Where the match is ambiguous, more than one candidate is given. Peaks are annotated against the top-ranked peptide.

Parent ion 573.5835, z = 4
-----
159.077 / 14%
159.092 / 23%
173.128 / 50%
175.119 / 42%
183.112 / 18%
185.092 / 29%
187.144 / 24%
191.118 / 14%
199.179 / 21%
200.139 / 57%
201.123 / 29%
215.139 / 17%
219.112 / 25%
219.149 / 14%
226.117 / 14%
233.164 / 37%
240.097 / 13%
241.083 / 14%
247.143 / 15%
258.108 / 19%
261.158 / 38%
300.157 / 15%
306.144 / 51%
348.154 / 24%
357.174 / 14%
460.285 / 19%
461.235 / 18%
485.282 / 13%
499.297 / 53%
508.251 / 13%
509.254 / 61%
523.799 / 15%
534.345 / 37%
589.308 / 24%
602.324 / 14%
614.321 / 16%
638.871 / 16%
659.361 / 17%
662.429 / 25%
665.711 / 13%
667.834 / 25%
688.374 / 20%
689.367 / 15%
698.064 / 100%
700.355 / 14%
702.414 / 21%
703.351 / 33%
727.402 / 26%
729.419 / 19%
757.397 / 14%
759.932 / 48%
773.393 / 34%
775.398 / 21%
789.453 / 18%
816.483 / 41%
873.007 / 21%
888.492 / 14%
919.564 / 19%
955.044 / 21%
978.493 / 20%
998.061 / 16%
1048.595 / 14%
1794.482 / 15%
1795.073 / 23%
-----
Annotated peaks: 175.119 y1 | 183.112 b2-NH3 | 200.139 b2 | 348.154 int PSY | 357.174 int NLE | 460.285 y8^2 | 461.235 int PSYL | 523.799 y18^4 | 534.345 y4 | 662.429 y5 | 665.711 y17^3 | 698.064 y18^3 | 702.414 y12^2 | 757.397 b14-NH3^2 | 759.932 y13^2 | 816.483 y14^2 | 873.007 y15^2 | 888.492 b8 | 919.564 y8 | 998.061 y17^2 | 1048.595 y9
Putative peptide: AKPSYLIDKNLESAVKFIVR, confident, 99%
Modified residues: none; Molecular formula: C106H175N27O29; Precursor mass error: -0.0 ppm; Explained intensity: 37%; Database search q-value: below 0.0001; Protein: Nck-associated protein 1 (NCKAP1, Q9Y2A7); Position in protein: 43-62; Protein's organism: Homo sapiens; Measured neutral mass: 2290.305 Da

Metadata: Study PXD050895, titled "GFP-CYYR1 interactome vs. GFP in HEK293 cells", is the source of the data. Biological source: Homo sapiens. The peptides result from digestion with trypsin. The mass spectrometer used was Q Exactive HF-X, with HCD as the fragmentation method.